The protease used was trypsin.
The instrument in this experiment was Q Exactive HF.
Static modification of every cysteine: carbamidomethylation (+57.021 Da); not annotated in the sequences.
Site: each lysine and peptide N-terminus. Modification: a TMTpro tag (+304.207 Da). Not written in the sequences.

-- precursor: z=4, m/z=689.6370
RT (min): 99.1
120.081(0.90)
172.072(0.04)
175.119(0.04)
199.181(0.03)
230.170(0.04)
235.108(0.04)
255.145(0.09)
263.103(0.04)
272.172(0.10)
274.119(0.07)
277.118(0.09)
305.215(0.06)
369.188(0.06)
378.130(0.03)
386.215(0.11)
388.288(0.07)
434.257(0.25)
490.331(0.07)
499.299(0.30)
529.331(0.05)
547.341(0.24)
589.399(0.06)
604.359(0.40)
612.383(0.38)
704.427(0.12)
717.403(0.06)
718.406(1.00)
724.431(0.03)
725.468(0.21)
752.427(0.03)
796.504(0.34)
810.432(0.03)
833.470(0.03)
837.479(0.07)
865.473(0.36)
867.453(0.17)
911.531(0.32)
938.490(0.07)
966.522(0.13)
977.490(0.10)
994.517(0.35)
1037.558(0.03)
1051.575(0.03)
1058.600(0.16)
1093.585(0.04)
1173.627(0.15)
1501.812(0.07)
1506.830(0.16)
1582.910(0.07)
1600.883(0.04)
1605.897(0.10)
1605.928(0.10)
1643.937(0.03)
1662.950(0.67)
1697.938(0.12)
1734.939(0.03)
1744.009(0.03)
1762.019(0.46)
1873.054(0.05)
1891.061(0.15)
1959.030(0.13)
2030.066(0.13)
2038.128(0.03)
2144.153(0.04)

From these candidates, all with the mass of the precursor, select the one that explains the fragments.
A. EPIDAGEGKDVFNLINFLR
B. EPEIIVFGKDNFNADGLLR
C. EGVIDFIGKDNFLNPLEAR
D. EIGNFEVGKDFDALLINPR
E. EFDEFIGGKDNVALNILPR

D, i.e. EIGNFEVGKDFDALLINPR. Matched b and y ions by option: 2 for A, 2 for B, 2 for C, 25 for D and 7 for E.

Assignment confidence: 99%
Ion assignments: [(175.119, "y1 +R"), (272.172, "y2 +P"), (386.215, "y3 +N"), (499.299, "y4 +I"), (612.383, "y5 +L"), (725.468, "y6 +L"), (796.504, "y7 +A"), (911.531, "y8 +D"), (1058.600, "y9 +F"), (1173.627, "y10 +D"), (1605.928, "y11 +K"), (1662.950, "y12 +G"), (1762.019, "y13 +V"), (1891.061, "y14 +E"), (2038.128, "y15 +F"), (434.257, "b1 +E"), (547.341, "b2 +I"), (604.359, "b3 +G"), (718.406, "b4 +N"), (865.473, "b5 +F"), (994.517, "b6 +E"), (1093.585, "b7 +V"), (1582.910, "b9 +GK"), (1697.938, "b10 +D"), (2144.153, "b14"), (255.145, "y2-NH3"), (369.188, "y3-NH3"), (1744.009, "y13-H2O"), (1873.054, "y14-H2O"), (529.331, "b2-H2O"), (977.490, "b6-NH3"), (837.479, "a5"), (966.522, "a6"), (172.072, "int GN"), (235.108, "int DF-CO"), (263.103, "int DF"), (277.118, "int FE"), (378.130, "int DFD"), (490.331, "int GK"), (589.399, "int VGK"), (704.427, "int VGKD"), (752.427, "int GKDF"), (810.432, "int KDFD"), (120.081, "imm F"), (305.215, "whole tag")]